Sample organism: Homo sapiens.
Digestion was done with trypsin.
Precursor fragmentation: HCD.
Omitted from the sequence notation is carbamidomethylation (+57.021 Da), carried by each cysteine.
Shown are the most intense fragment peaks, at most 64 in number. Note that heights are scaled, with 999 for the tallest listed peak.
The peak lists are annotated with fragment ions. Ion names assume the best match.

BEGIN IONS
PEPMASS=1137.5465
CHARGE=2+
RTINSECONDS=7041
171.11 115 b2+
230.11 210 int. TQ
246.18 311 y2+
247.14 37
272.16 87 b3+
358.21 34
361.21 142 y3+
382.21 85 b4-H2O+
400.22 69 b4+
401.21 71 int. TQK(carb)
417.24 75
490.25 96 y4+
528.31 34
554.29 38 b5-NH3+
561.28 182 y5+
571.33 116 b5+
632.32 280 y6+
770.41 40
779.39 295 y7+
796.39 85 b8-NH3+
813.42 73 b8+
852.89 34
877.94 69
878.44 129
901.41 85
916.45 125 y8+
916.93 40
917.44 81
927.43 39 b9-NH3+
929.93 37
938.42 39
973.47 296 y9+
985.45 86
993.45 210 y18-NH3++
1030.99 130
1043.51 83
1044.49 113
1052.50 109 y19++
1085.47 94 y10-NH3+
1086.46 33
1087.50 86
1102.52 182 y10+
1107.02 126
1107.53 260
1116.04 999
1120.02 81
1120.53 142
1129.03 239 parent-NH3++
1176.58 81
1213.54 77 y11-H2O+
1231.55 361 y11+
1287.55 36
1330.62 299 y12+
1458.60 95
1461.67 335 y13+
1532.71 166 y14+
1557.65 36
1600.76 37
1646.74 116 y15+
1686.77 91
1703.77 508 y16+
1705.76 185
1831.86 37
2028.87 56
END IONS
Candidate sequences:
- AVTQK(carb)GNAMVEEGHFAAEDVK (0.98)
Monoisotopic mass: 2273.0746 Da | Explained intensity: 61% | Backbone bonds with an ion: 18 of 20 | From protein: Spectrin alpha chain, non-erythrocytic 1 (SPTAN1, Q13813) | Measured neutral mass: 2273.078 Da | Order not shown by the fragments: A1-V2, V20-K21